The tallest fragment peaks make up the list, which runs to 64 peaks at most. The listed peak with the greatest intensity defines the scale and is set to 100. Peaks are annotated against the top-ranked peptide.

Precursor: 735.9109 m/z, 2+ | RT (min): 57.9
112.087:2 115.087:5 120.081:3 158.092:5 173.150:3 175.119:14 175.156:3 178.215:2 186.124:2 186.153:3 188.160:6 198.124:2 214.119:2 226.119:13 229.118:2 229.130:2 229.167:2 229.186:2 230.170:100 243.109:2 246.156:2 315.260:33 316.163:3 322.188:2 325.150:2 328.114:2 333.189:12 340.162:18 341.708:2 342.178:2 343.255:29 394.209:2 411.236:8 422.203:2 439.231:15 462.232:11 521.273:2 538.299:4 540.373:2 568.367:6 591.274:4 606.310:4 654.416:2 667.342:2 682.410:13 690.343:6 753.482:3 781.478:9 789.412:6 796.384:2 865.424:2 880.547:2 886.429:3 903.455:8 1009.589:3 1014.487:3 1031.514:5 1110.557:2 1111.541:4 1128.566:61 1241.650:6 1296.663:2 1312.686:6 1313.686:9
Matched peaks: y1 = 175.119, y2 = 246.156, y3 = 333.189, y4 = 462.232, y5 = 591.274, y6 = 690.343, y7 = 789.412, y8 = 903.455, y9 = 1031.514, y10 = 1128.566, b1 = 343.255, b3 = 568.367, b4 = 682.410, b5 = 781.478, b6 = 880.547, b7 = 1009.589, y1-17 = 158.092, y2-17 = 229.130, y3-17 = 316.163, y8-17 = 886.429, y9-17 = 1014.487, y10-18 = 1110.557, y10-17 = 1111.541, a1 = 315.260, a3 = 540.373, a4 = 654.416, a5 = 753.482, int. NV-28 = 186.124, int. PQ-28 = 198.124, int. NV = 214.119, int. PQ = 226.119, int. VE = 229.118, int. QN = 243.109, int. PQN = 340.162, int. QNV = 342.178, int. PQNV = 439.231, int. PQNVV = 538.299, int. PQNVVE = 667.342, imm R-17 = 112.087, whole tag = 230.170
Match: [TMT6plex]-LPQNVVEESAR, very strong
Mods: a TMT 6/10/11-plex tag on the N-terminus; Precursor mass error: +2.1 ppm; Share of listed intensity explained: 84%; Bond coverage: 10 of 10; Protein match: Alpha-2-macroglobulin (A2M, A0ABI7YCN6); Organism: Felis catus; Precursor neutral mass: 1469.807 Da; Order not shown by the fragments: none

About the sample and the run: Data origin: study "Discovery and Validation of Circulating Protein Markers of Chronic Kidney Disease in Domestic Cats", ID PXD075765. The sample analysed here came from Felis catus. The protease here was trypsin. Spectrometer: Orbitrap Fusion Lumos.